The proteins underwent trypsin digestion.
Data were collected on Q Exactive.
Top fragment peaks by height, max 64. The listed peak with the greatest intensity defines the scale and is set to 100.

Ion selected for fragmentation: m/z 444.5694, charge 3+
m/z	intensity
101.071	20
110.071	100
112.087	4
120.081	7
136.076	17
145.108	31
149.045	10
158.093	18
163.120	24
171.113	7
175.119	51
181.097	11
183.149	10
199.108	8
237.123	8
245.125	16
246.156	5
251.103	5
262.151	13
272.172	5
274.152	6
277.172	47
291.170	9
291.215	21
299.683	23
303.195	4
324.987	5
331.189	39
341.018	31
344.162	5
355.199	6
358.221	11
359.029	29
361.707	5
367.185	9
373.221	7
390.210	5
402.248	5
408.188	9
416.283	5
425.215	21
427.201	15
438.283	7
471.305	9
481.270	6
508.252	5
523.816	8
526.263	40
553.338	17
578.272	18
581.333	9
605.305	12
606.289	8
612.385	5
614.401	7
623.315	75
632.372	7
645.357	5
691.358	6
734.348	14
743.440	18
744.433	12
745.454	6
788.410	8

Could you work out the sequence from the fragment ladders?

The precursor m/z of 444.5694 at charge 3+ translates to a neutral mass of 1330.686 Da.

The y series goes from the C-terminus, and its starting value is water plus a proton (19.018):
y1 175.119: +156.101 = R
y2 262.151: +87.032 = S
y3 425.215: +163.064 = Y
y4 526.263: +101.048 = T
y5 623.315: +97.052 = P
From: last y ion; to: whole peptide (MH+); difference: 708.38 = residues not identified by this step

b ladder from the N-terminus, baseline proton = 1.007:
b1 331.189: +330.182 = W with the terminal +144.10
b3 581.333: +250.144 = possibly H + L/I

From b 581.333, y 623.315 and the neutral mass: 128.05 = Q

Putting the steps together: [+144.1021]-W{250.144}QPTYSR. This is not a full sequence.

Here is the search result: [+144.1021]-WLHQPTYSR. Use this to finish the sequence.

LH accounts for the 250.144 gap (calc. 250.143).
Total: 1330.690 Da calculated, 1330.686 Da from the precursor.

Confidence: 0.99
Peak labels:
175.119 y1
262.151 y2
425.215 y3
526.263 y4
623.315 y5
331.189 b1
581.333 b3
291.170 b3++
355.199 b4++
158.093 y1-NH3
245.125 y2-NH3
408.188 y3-NH3
508.252 y4-H2O
605.305 y5-H2O
606.289 y5-NH3
734.348 y6-NH3
367.185 y6-H2O++
303.195 a1
416.283 a2
553.338 a3
171.113 internal PT-CO
181.097 internal PT-H2O
199.108 internal PT
251.103 internal YS
101.071 immonium Q
110.071 immonium H
112.087 immonium R-NH3
136.076 immonium Y
145.108 intact tag